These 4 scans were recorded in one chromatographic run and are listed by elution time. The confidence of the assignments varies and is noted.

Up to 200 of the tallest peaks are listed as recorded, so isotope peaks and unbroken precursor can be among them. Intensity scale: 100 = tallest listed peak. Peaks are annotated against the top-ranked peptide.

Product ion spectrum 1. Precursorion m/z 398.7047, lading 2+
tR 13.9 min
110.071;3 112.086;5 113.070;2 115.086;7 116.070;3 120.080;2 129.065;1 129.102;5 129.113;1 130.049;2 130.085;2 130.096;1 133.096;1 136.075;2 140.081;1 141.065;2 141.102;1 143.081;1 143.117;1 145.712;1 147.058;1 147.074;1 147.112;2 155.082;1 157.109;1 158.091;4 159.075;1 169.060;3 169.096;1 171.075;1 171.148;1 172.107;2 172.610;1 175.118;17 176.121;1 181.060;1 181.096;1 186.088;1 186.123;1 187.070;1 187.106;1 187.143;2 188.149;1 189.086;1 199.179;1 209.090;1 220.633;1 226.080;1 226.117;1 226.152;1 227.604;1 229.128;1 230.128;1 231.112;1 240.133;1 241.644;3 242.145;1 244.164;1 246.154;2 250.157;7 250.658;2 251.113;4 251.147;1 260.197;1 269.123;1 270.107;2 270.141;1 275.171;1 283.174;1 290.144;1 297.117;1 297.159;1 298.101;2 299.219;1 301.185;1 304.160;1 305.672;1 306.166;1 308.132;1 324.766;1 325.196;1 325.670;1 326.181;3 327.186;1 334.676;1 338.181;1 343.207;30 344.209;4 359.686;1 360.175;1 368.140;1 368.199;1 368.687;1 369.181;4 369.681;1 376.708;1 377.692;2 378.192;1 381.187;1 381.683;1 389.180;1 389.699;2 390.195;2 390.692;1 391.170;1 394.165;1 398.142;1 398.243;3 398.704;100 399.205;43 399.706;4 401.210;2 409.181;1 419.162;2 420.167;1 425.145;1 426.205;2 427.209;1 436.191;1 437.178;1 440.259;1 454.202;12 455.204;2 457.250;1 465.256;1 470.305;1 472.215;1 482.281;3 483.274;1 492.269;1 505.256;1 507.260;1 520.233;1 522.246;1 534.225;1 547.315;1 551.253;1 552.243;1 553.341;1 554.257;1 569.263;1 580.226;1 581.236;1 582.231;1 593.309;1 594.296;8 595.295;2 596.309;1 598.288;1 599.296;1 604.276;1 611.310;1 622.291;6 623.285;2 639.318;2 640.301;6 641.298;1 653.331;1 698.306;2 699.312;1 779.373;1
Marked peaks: [(112.09, "R-NH3 immonium"), (129.11, "R immonium"), (141.10, "internal PA-CO"), (157.11, "y1-H2O"), (158.09, "y1-NH3"), (159.08, "a2"), (169.06, "b2-H2O"), (169.10, "internal PA"), (175.12, "y1"), (176.12, "y1 M+1"), (187.07, "b2"), (227.60, "b4++"), (229.13, "y2-NH3"), (241.64, "y4-NH3++"), (242.15, "y4-NH3++ M+1"), (246.15, "y2"), (250.16, "y4++"), (250.66, "y4++ M+1"), (270.11, "a3"), (297.16, "y5-NH3++"), (298.10, "b3"), (305.67, "y5++"), (325.20, "y3-H2O"), (325.67, "y6-NH3++"), (326.18, "y3-NH3"), (327.19, "y3-NH3 M+1"), (343.21, "y3"), (344.21, "y3 M+1"), (389.70, "p-H2O++"), (390.20, "p-NH3++"), (398.70, "p++"), (399.21, "p++ M+1"), (399.71, "p++ M+2"), (426.21, "a4"), (427.21, "a4 M+1"), (436.19, "b4-H2O"), (437.18, "b4-NH3"), (454.20, "b4"), (455.20, "b4 M+1"), (482.28, "y4-NH3"), (534.23, "b5-NH3"), (551.25, "b5"), (593.31, "y5-NH3"), (594.30, "a6"), (595.30, "a6 M+1"), (604.28, "b6-H2O"), (622.29, "b6")]
Interpretation: EGE[Dehydrated]RPAR (strong)
Modified residues: dehydration on E3
Precursor mass error: -4.9 ppm
Cleavages seen: 5 of 6
Observed mass: 795.395 Da

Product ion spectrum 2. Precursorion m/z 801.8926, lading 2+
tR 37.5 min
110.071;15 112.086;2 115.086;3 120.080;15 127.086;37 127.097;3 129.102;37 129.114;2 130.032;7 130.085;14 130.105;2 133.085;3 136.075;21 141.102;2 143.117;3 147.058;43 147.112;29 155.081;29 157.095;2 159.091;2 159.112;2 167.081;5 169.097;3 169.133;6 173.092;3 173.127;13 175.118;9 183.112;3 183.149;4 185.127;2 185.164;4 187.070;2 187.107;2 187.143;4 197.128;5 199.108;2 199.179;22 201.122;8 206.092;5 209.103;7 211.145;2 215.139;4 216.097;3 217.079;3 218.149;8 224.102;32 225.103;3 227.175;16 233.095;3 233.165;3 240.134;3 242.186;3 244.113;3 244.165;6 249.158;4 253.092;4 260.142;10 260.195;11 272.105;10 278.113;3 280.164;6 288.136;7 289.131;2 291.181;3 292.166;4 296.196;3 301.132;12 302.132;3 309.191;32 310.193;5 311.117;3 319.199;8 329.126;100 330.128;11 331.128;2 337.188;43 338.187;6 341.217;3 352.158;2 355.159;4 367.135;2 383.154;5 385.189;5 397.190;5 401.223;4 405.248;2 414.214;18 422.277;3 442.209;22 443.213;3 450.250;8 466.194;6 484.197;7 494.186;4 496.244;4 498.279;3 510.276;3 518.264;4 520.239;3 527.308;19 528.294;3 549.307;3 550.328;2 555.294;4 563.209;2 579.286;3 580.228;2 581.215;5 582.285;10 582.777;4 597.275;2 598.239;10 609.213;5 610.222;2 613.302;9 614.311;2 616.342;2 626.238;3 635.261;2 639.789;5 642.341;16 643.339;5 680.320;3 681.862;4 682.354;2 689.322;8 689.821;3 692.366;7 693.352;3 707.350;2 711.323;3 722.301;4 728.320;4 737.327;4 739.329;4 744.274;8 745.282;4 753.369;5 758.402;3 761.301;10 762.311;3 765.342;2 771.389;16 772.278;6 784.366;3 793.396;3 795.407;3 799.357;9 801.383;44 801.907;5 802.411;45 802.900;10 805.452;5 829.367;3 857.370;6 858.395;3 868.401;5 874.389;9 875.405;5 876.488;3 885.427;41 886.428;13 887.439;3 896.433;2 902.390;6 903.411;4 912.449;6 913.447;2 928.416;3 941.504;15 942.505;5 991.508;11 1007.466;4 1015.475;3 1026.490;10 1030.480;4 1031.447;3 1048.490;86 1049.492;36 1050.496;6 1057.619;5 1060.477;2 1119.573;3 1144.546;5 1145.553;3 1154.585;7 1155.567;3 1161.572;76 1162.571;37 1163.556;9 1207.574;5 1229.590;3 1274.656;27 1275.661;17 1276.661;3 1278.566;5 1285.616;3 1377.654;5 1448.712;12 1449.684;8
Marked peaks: [(127.09, "a2"), (129.10, "y1-H2O"), (130.09, "y1-NH3"), (136.08, "Y immonium"), (147.11, "y1"), (155.08, "b2"), (199.18, "internal II-CO"), (227.18, "internal II"), (242.19, "y2-H2O"), (260.14, "internal C[+71.0371]I-CO"), (260.20, "y2"), (272.11, "internal PC[+71.0371]"), (278.11, "internal YN"), (288.14, "internal C[+71.0371]I"), (301.13, "a3"), (302.13, "a3 M+1"), (311.12, "b3-H2O"), (329.13, "b3"), (330.13, "b3 M+1"), (331.13, "b3 M+2"), (383.15, "internal DN[-17.0265]GI"), (385.19, "internal PC[+71.0371]I"), (414.21, "a4"), (442.21, "b4"), (443.21, "b4 M+1"), (520.24, "internal IYNE"), (555.29, "b5"), (642.34, "y6"), (643.34, "y6 M+1"), (753.37, "y7-H2O"), (771.39, "y7"), (868.40, "y8-NH3"), (885.43, "y8"), (886.43, "y8 M+1"), (887.44, "y8 M+2"), (1030.48, "y9-H2O"), (1048.49, "y9"), (1049.49, "y9 M+1"), (1050.50, "y9 M+2"), (1144.55, "y10-NH3"), (1145.55, "y10-NH3 M+1"), (1161.57, "y10"), (1162.57, "y10 M+1"), (1274.66, "y11"), (1275.66, "y11 M+1"), (1276.66, "y11 M+2"), (1448.71, "y12")]
Interpretation: GPC[+71.0371]IIYNEDN[-17.0265]GIIK (weak)
Observed mass: 1601.771 Da

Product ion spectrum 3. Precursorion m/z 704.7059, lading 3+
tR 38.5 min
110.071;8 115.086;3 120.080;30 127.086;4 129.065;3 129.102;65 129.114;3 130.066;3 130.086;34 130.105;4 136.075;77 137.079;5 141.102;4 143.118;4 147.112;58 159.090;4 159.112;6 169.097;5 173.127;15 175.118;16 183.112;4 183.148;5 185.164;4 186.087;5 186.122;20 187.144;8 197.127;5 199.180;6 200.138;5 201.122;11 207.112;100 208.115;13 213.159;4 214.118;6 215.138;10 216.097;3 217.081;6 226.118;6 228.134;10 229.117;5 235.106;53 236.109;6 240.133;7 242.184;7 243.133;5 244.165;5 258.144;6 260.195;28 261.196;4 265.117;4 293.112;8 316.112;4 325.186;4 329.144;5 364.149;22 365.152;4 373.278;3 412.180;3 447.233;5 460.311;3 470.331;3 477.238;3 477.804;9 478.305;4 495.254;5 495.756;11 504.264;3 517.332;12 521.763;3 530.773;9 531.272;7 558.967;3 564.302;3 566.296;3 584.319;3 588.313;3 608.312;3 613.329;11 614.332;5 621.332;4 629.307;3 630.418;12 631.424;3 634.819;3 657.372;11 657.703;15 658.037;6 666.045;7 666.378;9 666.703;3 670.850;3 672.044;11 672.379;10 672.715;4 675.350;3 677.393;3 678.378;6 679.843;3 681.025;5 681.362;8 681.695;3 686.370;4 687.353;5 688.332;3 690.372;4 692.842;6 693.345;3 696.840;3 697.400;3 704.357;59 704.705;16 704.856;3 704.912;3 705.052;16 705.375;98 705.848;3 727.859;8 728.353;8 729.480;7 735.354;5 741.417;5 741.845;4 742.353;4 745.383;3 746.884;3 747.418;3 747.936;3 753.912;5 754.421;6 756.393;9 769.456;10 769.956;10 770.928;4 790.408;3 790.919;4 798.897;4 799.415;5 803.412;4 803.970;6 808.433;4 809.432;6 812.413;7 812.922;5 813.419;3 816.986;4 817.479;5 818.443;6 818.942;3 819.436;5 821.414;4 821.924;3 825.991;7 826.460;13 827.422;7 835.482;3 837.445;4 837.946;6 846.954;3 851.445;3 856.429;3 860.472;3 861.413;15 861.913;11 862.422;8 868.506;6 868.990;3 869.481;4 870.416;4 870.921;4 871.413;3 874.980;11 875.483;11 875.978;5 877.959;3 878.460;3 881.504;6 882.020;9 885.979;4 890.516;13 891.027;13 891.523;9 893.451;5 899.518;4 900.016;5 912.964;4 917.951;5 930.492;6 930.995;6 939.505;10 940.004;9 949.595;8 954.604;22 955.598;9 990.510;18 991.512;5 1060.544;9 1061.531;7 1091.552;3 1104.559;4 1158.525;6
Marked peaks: [(129.10, "y1-H2O"), (129.11, "R immonium"), (130.09, "y1-NH3"), (136.08, "Y immonium"), (137.08, "Y immonium M+1"), (147.11, "y1"), (173.13, "internal SI-CO"), (183.11, "internal SI-H2O"), (185.16, "internal VL-CO"), (187.14, "y3++"), (200.14, "internal QV-CO"), (201.12, "internal SI"), (207.11, "a2"), (208.12, "a2 M+1"), (213.16, "internal VL"), (215.14, "internal EL-CO"), (226.12, "internal PQ"), (228.13, "internal QV"), (235.11, "b2"), (236.11, "b2 M+1"), (240.13, "internal EK-H2O"), (242.18, "y2-H2O"), (243.13, "internal EL"), (258.14, "internal EK"), (260.20, "y2"), (261.20, "y2 M+1"), (265.12, "internal YE-CO"), (293.11, "internal YE"), (325.19, "internal PQV"), (364.15, "b3"), (365.15, "b3 M+1"), (373.28, "y3"), (460.31, "y4"), (477.24, "b4"), (477.80, "y9++"), (478.31, "y9++ M+1"), (517.33, "y5"), (530.77, "b9-H3PO4++"), (531.27, "b9-H3PO4++ M+1"), (630.42, "y6"), (631.42, "y6 M+1"), (672.04, "p-H3PO4+++"), (672.38, "p-H3PO4+++ M+1"), (672.72, "p-H3PO4+++ M+2"), (681.03, "y17+++"), (681.36, "y12-NH3++"), (704.71, "p+++"), (729.48, "y7"), (741.85, "b12++"), (742.35, "b12++ M+1"), (753.91, "y13++"), (769.46, "y14-H3PO4++"), (769.96, "y14-H3PO4++ M+1"), (809.43, "y14-H2O++"), (818.44, "y14++"), (818.94, "y14++ M+1"), (819.44, "y14++ M+2"), (825.99, "y15-H3PO4++"), (861.41, "b15-H2O++"), (861.91, "b15-H2O++ M+1"), (862.42, "b15-H2O++ M+2"), (870.42, "b15++"), (870.92, "b15++ M+1"), (874.98, "y15++"), (875.48, "y15++ M+1"), (875.98, "y15++ M+2"), (877.96, "b16-H3PO4++"), (878.46, "b16-H3PO4++ M+1"), (890.52, "y16-H3PO4++"), (917.95, "b16-H2O++"), (930.49, "y16-H2O++"), (931.00, "y16-H2O++ M+1"), (939.51, "y16++"), (940.00, "y16++ M+1"), (954.60, "y9"), (1060.54, "b9-H3PO4"), (1104.56, "y10-NH3"), (1158.53, "b9")]
Interpretation: AYELEKRTS[Phospho]PQVLGSILK (strong) or AYELEKRT[Phospho]SPQVLGSILK (very weak)
The fragments leave the site open.
Modified residues: phosphorylation on S9
Precursor mass error: -3.3 ppm
Cleavages seen: 13 of 17
Observed mass: 2111.096 Da

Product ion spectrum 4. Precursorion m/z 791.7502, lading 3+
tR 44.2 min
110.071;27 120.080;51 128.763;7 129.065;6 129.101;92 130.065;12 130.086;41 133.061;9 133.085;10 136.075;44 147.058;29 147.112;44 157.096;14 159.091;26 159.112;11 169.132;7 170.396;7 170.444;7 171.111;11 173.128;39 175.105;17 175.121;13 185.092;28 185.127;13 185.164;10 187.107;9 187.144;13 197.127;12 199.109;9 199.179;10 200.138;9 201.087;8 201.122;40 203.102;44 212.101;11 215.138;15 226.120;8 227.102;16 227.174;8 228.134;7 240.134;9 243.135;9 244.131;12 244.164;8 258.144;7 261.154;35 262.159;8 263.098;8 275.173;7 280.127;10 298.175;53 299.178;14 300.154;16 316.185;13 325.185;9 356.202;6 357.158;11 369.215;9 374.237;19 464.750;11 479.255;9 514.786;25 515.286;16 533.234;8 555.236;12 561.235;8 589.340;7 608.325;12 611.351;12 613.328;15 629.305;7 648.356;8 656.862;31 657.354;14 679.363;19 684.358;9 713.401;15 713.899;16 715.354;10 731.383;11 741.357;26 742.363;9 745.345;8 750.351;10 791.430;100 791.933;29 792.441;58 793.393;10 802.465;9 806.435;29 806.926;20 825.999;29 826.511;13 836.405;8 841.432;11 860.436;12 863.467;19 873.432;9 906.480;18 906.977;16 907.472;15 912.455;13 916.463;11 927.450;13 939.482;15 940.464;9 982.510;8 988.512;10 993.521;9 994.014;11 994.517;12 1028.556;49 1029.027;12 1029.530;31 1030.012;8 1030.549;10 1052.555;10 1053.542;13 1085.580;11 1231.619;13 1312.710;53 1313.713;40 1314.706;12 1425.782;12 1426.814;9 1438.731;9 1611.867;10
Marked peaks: [(129.10, "y1-H2O"), (130.09, "y1-NH3"), (147.11, "y1"), (175.11, "a2"), (185.09, "b2-H2O"), (203.10, "b2"), (240.13, "internal SLG-H2O"), (244.13, "y2-NH3"), (244.16, "y4++"), (258.14, "internal SLG"), (261.15, "y2"), (262.16, "y2 M+1"), (298.18, "b3-H2O"), (299.18, "b3-H2O M+1"), (300.15, "internal LGE"), (316.19, "b3"), (325.19, "internal LPN"), (369.22, "b4-H2O"), (374.24, "y3"), (608.33, "y10++"), (656.86, "y11++"), (713.40, "y12++"), (713.90, "y12++ M+1"), (731.38, "y6"), (806.44, "y14++"), (860.44, "y7"), (906.48, "y16++"), (906.98, "y16++ M+1"), (907.47, "y16++ M+2"), (988.51, "y8"), (993.52, "y17++"), (1029.03, "y18++"), (1029.53, "y18++ M+1"), (1085.58, "y19++"), (1312.71, "y11"), (1313.71, "y11 M+1"), (1314.71, "y11 M+2"), (1425.78, "y12"), (1611.87, "y14")]
Interpretation: TTIAC[+71.0371]SLGELPNLKEEDILNK selected as M+1 (strong)
Observed mass: 2372.229 Da (M+1 peak)

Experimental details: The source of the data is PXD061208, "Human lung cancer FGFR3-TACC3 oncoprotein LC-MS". The sample material stems from Homo sapiens. The digestion used trypsin. Fragmentation was carried out by HCD, with Orbitrap Exploris 480 as the instrument.